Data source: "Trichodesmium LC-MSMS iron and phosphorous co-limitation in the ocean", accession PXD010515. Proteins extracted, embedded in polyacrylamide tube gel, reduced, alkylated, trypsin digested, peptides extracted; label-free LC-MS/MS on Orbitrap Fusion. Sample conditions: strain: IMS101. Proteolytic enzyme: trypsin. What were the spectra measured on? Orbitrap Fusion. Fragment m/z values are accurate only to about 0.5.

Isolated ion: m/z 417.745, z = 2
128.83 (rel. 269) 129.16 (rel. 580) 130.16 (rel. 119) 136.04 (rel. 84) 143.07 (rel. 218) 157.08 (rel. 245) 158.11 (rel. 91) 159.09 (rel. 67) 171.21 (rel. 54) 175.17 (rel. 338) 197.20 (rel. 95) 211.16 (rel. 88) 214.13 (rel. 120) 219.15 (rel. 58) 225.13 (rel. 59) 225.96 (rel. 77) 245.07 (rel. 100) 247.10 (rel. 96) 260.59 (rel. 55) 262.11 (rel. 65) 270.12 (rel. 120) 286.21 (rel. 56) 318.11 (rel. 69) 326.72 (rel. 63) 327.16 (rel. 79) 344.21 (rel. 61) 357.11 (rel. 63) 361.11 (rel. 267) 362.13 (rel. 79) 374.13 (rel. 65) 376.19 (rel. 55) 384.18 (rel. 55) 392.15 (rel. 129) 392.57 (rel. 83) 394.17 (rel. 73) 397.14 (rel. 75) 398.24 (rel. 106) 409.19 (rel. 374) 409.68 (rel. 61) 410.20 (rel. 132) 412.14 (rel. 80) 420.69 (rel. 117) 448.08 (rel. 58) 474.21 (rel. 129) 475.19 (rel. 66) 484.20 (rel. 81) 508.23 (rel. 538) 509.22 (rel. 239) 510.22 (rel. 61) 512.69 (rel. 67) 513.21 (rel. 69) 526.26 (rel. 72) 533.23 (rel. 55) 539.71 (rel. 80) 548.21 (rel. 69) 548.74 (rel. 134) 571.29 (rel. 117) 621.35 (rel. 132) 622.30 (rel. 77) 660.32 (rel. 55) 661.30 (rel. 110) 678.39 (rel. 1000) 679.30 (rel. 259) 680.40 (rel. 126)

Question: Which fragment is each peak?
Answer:
175.17,y(1)
262.11,y(2)
508.23,y(4)
621.35,y(5)
678.39,y(6)
157.08,b(2)
214.13,b(3)
327.16,b(4)
660.32,b(7)
245.07,y(2)-NH3
392.15,y(3)-NH3
129.16,a(2)
398.24,a(5)
509.22,y(4) isotope
679.30,y(6) isotope

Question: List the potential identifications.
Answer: GVGIVFSR
ID confidence: almost certain, 99%

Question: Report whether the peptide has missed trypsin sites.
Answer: It has none.

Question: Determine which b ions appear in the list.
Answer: b2, b3, b4 and b7.